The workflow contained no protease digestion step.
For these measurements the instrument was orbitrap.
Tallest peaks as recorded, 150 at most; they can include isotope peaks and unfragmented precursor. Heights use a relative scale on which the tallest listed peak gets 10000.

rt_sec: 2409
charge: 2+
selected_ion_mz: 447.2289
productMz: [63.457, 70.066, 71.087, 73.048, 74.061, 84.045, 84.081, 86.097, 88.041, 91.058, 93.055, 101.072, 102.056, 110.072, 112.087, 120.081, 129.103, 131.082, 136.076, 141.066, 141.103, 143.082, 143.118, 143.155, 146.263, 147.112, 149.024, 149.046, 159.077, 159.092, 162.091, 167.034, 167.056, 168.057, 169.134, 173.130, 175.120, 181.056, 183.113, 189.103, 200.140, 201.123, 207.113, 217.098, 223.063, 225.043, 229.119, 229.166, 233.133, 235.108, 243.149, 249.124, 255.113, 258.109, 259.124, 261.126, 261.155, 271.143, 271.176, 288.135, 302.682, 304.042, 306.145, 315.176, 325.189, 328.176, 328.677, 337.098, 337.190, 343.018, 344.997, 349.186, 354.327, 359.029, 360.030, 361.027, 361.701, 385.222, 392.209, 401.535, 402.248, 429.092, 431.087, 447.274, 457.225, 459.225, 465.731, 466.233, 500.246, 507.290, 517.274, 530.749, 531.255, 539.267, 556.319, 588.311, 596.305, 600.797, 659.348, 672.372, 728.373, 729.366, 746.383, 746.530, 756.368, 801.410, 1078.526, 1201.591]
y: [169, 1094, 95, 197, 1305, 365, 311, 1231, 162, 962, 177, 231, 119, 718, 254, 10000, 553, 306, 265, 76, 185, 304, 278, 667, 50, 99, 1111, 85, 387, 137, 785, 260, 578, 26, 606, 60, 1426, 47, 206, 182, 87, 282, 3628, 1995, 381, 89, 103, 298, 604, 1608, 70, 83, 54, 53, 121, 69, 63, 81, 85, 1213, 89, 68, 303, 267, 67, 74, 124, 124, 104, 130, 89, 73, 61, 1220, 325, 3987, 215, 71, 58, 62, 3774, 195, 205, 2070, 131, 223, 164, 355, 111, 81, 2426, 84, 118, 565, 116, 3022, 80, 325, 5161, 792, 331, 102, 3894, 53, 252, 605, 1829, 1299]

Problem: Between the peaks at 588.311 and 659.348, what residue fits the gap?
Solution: The step is 71.037; alanine (A) has residue mass 71.037 and matches it.

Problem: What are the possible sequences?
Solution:
1) FSAADGGLR (very high)

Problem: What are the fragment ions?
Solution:
| m/z | ion |
|---|---|
| 86.097 | immonium L/I |
| 88.041 | immonium D |
| 112.087 | immonium R-NH3 |
| 120.081 | immonium F |
| 131.082 | internal SA-CO |
| 141.066 | internal SA-H2O |
| 143.082 | internal AA |
| 159.077 | internal SA |
| 175.120 | y1 |
| 207.113 | a2 |
| 217.098 | b2-H2O |
| 235.108 | b2 |
| 258.109 | internal AAD |
| 271.176 | y2-NH3 |
| 288.135 | b3-H2O |
| 306.145 | b3 |
| 385.222 | y4-NH3 |
| 402.248 | y4 |
| 500.246 | y5-NH3 |
| 517.274 | y5 |
| 588.311 | y6 |
| 659.348 | y7 |
| 728.373 | y8-H2O |
| 746.383 | y8 |

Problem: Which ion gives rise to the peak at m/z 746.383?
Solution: The identity of the m/z 746.383 peak is y8: the last 8 residues (SAADGGLR), charge 1+.

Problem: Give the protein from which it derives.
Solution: Lymphocyte antigen 6E (LY6E, Q16553), residues 100 to 108.